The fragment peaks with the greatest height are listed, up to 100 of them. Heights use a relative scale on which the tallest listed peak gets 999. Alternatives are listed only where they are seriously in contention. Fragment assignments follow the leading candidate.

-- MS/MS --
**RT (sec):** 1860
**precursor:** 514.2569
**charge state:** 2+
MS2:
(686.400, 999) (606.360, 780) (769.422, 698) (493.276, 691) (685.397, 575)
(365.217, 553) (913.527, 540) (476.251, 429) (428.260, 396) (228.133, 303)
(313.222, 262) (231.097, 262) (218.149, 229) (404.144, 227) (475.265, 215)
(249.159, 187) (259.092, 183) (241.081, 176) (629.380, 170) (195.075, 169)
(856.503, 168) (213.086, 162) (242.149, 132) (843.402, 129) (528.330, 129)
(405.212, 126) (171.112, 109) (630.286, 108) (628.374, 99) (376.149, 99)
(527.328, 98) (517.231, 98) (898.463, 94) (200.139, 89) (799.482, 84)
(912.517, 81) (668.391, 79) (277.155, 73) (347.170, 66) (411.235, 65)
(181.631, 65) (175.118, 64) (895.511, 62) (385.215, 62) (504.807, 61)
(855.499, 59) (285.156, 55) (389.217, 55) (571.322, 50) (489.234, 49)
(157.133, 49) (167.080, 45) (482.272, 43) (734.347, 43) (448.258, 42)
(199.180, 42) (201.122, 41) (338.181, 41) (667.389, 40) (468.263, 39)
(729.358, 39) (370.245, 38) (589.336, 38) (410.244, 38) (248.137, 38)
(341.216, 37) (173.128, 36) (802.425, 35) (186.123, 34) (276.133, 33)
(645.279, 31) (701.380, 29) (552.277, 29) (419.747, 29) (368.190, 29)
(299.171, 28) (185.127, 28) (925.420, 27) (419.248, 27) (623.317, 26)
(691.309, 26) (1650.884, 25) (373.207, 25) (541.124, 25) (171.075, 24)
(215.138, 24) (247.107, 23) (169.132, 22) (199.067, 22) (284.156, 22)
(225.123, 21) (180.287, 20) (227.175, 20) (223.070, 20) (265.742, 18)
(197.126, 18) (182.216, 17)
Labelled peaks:
* 606.360 = y(5)
* 769.422 = y(6)
* 493.276 = y(4)
* 365.217 = y(3)
* 476.251 = y(4)-NH3
* 231.097 = a(2)
* 218.149 = y(2)
* 404.144 = b(3)-H2O
* 475.265 = y(4)-H2O
* 259.092 = b(2)
* 241.081 = b(2)-H2O
* 405.212 = internal-YLQ
* 517.231 = b(4)-H2O
* 898.463 = y(7)
* 200.139 = y(2)-H2O
* 347.170 = internal-QFA
* 385.215 = y(6)++
* 389.217 = internal-LQF
* 201.122 = y(2)-NH3
* 589.336 = y(5)-NH3
* 552.277 = internal-YLQF
Leading candidate: EEYLQFAK
Conf.: 0.99
Precursor error: -2.9 ppm
Bond coverage: 6 of 7
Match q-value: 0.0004
Protein's organism: Saccharomyces cerevisiae
Residues whose order the peaks leave open: A7-K8

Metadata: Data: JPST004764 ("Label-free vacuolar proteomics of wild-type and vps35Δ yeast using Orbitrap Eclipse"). Species sampled: Saccharomyces cerevisiae. Vacuole isolation from stationary-phase cells; digestion with the Preomics iST kit; label-free DDA on an Orbitrap Eclipse with FAIMS (-45/-65 V); Proteome Discoverer search against UniProt yeast, 1% FDR. Experimental condition: strain: BY4741; material: isolated vacuoles; genotype: vps35 deletion; time: stationary phase. For digestion, trypsin was used. The instrument in this experiment was Orbitrap Eclipse; ions were fragmented by HCD.